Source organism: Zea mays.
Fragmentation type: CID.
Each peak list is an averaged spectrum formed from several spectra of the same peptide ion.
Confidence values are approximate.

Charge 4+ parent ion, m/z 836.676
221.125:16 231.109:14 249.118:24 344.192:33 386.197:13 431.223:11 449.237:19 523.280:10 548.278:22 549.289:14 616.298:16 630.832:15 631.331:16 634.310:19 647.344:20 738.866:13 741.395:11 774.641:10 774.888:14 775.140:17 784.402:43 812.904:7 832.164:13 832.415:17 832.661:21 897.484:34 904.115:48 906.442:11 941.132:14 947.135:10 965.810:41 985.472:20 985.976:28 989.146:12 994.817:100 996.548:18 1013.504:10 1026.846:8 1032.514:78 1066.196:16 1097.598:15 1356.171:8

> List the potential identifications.
  FTISGQPIFHFVGTSTFSEYTVIHVGC[+57.0215]LAK (99%)

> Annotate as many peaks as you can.
548.278: y5
647.344: y6
784.402: y7
897.484: y8
996.548: y9
1097.598: y10
630.832: y11++
738.866: y13++
906.442: y16++
985.472: y18++
904.115: y24+++
965.810: y26+++
994.817: y27+++
1032.514: y28+++
774.641: y28++++
1066.196: y29+++
249.118: b2
449.237: b4
634.310: b6
231.109: b2-H2O
344.192: b3-H2O
431.223: b4-H2O
616.298: b6-H2O
221.125: a2
832.164: p-H2O++++
832.415: p-NH3++++
386.197: int. ISGQ
741.395: int. PIFHFV
549.289: y5 13C
631.331: y11++ 13C
774.888: y28++++ 13C
775.140: y28++++ 13C2
832.661: p-NH3++++ 13C
985.976: y18++ 13C